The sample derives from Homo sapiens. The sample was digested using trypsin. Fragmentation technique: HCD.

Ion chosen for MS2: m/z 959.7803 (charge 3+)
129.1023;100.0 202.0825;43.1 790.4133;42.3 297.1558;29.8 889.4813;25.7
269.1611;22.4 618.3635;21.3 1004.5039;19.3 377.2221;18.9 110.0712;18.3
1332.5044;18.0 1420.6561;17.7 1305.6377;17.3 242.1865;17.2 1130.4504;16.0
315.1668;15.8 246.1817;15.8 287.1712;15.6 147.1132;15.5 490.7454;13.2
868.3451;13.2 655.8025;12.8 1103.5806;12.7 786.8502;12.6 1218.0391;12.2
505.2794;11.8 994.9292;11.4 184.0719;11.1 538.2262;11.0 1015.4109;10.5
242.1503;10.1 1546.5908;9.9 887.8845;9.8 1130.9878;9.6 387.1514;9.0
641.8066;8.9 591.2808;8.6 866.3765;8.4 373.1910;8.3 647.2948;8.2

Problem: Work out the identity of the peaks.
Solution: 147.1132 = y1, 246.1817 = y2, 377.2221 = y3, 505.2794 = y4, 618.3635 = y5, 790.4133 = y7, 889.4813 = y8, 1004.5039 = y9, 1103.5806 = y10, 1305.6377 = y12, 1420.6561 = y13, 1218.0391 = y22++, 202.0825 = b2, 315.1668 = b3, 490.7454 = b9++, 591.2808 = b11++, 655.8025 = b12++, 786.8502 = b14++, 887.8845 = b16++, 994.9292 = b18++, 129.1023 = y1-H2O, 184.0719 = b2-H2O, 297.1558 = b3-H2O, 647.2948 = b12-NH3++, 287.1712 = a3, 242.1503 = int(LQ), 242.1865 = int(LK), 373.1910 = int(LQM), 387.1514 = int(DVGD), 538.2262 = int(PDSTH), 110.0712 = imm. H

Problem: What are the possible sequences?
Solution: (carb)-GTLKPDSTHSNEFDSDVDVGDLQMVK
Conf.: 0.99

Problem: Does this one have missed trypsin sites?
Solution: Zero.